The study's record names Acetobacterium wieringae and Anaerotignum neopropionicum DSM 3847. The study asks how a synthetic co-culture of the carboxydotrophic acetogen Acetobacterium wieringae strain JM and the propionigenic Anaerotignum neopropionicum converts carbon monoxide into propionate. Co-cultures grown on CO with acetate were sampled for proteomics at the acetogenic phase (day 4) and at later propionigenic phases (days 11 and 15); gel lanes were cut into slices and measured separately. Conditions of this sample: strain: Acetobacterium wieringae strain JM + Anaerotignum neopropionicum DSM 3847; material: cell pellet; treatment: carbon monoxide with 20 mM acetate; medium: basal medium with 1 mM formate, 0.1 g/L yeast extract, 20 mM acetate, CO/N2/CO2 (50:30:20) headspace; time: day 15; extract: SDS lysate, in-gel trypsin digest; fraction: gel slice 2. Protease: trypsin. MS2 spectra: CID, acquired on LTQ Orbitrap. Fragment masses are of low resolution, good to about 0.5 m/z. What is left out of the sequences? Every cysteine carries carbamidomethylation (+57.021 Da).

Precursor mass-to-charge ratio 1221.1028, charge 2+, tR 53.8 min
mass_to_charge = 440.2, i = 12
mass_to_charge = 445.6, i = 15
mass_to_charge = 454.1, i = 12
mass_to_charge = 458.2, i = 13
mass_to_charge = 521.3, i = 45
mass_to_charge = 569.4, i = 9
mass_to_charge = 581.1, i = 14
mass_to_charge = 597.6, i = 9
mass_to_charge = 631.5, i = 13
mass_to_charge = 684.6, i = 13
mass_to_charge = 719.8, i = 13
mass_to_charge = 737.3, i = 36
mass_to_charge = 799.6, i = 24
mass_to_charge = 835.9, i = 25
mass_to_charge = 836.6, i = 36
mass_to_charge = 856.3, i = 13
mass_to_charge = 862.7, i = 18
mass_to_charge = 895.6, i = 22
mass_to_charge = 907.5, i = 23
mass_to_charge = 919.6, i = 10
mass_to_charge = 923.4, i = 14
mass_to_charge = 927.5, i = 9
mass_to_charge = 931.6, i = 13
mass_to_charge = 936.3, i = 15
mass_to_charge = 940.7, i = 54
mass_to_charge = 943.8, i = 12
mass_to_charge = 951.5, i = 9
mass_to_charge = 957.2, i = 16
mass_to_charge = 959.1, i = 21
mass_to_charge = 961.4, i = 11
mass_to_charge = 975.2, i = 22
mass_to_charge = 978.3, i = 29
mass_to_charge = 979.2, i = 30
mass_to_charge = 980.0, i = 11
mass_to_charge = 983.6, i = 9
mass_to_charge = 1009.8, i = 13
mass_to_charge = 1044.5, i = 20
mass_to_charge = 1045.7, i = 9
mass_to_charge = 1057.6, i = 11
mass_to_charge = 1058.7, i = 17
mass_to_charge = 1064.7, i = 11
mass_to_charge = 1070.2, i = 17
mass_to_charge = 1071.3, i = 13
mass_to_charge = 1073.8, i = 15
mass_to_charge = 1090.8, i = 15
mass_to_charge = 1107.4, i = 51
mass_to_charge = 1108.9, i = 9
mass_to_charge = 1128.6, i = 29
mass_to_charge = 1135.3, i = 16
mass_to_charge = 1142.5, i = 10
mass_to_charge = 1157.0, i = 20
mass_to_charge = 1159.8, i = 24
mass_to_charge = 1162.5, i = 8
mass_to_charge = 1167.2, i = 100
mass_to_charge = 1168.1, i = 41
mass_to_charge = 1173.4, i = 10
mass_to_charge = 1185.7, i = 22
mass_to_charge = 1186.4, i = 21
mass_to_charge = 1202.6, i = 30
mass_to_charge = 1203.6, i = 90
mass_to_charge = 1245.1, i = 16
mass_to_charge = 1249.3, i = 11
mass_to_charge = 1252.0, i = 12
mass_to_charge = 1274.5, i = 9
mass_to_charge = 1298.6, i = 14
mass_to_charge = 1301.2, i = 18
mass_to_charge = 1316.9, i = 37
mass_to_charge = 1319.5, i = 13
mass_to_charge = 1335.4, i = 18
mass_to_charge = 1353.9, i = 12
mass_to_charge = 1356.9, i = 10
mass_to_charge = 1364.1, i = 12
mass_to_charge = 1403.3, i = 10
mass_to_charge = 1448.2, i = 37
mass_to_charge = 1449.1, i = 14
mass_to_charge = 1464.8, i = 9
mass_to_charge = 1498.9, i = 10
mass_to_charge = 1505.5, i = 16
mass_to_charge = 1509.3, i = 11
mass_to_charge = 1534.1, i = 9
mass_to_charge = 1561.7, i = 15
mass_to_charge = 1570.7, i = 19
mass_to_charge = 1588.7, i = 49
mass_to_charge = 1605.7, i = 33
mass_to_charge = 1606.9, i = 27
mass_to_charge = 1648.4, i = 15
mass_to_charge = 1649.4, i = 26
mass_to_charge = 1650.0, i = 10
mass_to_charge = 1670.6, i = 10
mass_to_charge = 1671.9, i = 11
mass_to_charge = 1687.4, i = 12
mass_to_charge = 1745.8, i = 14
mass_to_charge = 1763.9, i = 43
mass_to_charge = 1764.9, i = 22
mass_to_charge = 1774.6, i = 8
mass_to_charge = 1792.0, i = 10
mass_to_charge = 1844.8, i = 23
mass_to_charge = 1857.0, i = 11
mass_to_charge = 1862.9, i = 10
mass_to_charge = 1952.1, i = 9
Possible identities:
#1 GTSIGYVDSLEVLEAAVSETSADK, 99%
Modified residues: none | Error: +2.2 ppm | Share of listed intensity explained: 28% | Bonds covered: 11 of 23 | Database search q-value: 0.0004 | Neutral mass: 2440.191 Da | Stretches of unproven order: G1-Y6, D8-S9, L10-E11, V12-L13, T20-K24
Identified fragments: 521.3 -> y5, 737.3 -> y7, 836.6 -> y8, 907.5 -> y9, 961.4 -> y10-17, 978.3 -> y10, 1107.4 -> y11, 1202.6 -> y12-18, 1203.6 -> b12-18 or y12-17, 1319.5 -> y13, 1561.7 -> y15, 1605.7 -> b16, 1606.9 -> b16 iso1, 1745.8 -> y17-18, 1763.9 -> y17, 1764.9 -> y17 iso1, 1792.0 -> b18, 1862.9 -> y18